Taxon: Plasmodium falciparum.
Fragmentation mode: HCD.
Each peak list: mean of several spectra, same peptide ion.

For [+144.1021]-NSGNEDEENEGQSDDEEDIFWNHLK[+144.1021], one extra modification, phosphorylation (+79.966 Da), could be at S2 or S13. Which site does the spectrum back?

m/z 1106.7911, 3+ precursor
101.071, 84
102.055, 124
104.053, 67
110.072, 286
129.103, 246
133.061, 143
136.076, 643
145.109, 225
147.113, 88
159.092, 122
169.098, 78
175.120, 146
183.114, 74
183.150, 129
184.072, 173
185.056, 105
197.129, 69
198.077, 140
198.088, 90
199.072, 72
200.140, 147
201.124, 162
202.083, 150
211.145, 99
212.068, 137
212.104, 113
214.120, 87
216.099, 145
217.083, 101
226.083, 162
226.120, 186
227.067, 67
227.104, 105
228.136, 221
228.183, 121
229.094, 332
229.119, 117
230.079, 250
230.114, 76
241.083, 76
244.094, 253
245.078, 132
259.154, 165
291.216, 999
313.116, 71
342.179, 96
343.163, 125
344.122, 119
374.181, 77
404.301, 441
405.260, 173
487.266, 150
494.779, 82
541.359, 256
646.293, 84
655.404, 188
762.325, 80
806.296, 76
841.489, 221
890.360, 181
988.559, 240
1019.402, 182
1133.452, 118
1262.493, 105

The evidence from b7 at 890.360, b8 at 1019.402 and b9 at 1133.452 fits S13 and not S2. The residue carrying it is S13: [+144.1021]-NSGNEDEENEGQS[+79.9663]DDEEDIFWNHLK[+144.1021].

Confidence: 99%
Marked peaks:
* 101.071 = Q immonium
* 102.055 = E immonium
* 110.072 = H immonium
* 145.109 = intact tag
* 159.092 = W immonium
* 259.154 = b1
* 291.216 = y1
* 404.301 = y2
* 494.779 = y6(2+)
* 541.359 = y3
* 646.293 = b5
* 655.404 = y4
* 841.489 = y5
* 890.360 = b7
* 988.559 = y6
* 1019.402 = b8
* 1133.452 = b9
* 1262.493 = b10